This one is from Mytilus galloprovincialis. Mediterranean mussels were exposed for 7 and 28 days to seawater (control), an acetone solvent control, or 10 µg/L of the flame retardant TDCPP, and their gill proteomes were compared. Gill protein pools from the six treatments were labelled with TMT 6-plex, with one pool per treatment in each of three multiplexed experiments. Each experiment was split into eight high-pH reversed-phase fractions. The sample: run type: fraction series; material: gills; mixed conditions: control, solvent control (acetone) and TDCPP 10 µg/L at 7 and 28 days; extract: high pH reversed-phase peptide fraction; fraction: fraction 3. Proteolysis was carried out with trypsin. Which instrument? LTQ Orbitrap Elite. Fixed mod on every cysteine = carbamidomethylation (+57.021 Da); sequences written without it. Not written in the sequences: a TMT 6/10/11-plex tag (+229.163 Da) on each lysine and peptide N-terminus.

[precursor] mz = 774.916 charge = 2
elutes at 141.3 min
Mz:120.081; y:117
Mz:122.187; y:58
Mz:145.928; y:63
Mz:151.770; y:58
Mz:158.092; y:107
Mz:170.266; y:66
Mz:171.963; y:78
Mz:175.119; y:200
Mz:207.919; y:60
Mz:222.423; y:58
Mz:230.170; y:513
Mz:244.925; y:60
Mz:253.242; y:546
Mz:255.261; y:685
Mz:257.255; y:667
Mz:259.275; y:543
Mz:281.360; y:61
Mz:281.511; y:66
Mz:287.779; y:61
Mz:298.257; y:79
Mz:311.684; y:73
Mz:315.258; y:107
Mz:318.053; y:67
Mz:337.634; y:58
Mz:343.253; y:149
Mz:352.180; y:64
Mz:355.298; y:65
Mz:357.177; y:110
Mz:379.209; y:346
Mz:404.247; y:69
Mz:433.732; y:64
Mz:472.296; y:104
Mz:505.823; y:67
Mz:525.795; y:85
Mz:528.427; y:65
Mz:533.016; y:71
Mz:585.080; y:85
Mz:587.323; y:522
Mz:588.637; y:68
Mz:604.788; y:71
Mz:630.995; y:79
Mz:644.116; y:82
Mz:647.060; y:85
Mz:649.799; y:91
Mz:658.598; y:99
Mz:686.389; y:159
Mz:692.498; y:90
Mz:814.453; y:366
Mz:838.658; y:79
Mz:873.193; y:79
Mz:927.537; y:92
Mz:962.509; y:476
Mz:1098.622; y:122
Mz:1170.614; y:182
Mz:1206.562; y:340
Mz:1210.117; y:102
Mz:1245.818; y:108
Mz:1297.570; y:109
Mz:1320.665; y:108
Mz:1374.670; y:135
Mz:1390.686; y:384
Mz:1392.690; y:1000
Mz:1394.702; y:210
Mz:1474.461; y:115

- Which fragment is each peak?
  587.32 is b3; 230.17 is tag ion; 962.51 is y8; 814.45 is b5; 379.21 is y3; 1206.56 is y10; 175.12 is y1; 1170.61 is b8; 686.39 is b4; 343.25 is b1; 120.08 is imm. F; 357.18 is LQD internal; 158.09 is y1-NH3; 315.26 is a1; 472.30 is b2; 927.54 is b6

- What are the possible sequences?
  IEDVQLQDFGR (prob. 99%)

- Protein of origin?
  Chaperonin GroEL (MGAL_10B065034, A0A8B6GSX9), residues 332 to 342.